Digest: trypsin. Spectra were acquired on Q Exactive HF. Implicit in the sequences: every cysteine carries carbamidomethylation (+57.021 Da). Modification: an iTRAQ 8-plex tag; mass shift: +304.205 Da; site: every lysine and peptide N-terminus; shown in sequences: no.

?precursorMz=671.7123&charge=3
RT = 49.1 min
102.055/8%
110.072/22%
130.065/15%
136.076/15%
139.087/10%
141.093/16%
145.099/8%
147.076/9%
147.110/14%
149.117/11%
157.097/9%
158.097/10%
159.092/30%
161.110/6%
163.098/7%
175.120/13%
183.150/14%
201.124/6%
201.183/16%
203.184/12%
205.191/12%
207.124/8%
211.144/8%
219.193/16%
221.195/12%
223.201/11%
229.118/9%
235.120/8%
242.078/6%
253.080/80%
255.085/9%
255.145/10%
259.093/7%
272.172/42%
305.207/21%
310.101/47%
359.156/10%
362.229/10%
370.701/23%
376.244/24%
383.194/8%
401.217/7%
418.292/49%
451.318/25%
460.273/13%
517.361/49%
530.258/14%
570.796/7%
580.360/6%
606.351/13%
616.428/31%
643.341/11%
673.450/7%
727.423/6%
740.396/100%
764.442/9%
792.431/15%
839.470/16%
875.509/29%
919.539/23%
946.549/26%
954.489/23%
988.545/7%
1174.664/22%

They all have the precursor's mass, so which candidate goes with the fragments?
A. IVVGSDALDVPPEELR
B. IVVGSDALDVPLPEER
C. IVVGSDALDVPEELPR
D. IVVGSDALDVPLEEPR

Option D. For the b and y ions, the match counts are 13 for A, 14 for B, 14 for C and 16 for D.

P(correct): 99%
Peak identities: 102.06 imm. E, 157.10 int. VG, 175.12 y1, 183.15 int. PL-CO, 201.12 int. LD-CO, 211.14 int. PL, 229.12 int. LD, 255.15 y2-NH3, 259.09 int. EE, 272.17 y2, 359.16 int. VGSD, 370.70 y6++, 401.22 y3, 418.29 b1, 517.36 b2, 530.26 y4, 616.43 b3, 643.34 y5, 673.45 b4, 740.40 y6, 839.47 y7, 875.51 b6, 946.55 b7, 954.49 y8, 1174.66 b9